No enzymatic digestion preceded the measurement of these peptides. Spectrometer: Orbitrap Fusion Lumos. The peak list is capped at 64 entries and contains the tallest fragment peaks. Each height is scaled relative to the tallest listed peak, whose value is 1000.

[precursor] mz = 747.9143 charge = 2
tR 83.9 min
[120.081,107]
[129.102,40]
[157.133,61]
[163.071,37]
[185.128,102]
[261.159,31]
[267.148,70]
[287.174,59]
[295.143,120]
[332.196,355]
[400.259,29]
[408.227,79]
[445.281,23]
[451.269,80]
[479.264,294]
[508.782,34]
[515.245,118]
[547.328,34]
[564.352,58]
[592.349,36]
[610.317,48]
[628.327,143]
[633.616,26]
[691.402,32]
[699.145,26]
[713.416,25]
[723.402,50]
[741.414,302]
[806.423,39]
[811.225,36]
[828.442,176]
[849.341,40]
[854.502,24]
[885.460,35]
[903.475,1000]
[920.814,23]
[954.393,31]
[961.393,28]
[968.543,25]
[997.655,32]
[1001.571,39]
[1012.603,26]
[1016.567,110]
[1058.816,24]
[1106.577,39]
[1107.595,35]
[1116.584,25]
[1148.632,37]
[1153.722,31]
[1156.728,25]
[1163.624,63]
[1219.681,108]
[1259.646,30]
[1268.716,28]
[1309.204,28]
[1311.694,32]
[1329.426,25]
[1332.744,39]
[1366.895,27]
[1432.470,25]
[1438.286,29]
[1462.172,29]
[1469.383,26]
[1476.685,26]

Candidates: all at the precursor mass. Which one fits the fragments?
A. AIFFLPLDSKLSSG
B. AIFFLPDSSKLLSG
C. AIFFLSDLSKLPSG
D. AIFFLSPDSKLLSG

Chosen: B (AIFFLPDSSKLLSG). How many b and y ions does each candidate match? 11 for A, 14 for B, 10 for C and 12 for D.

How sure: secure
Explained peaks:
163.071  y2 +SG
691.402  y7
806.423  y8 +D
903.475  y9 +P
1016.567  y10 +L
508.782  y10²⁺
1163.624  y11 +F
185.128  b2 +AI
332.196  b3 +F
479.264  b4 +F
592.349  b5 +L
1106.577  b10
1219.681  b11 +L
1332.744  b12 +L
885.460  y9-H2O
157.133  a2
451.269  a4
564.352  a5
261.159  int. IF
267.148  int. FF-CO
295.143  int. FF
408.227  int. IFF
515.245  int. PDSSK
628.327  int. PDSSKL
120.081  Imm-F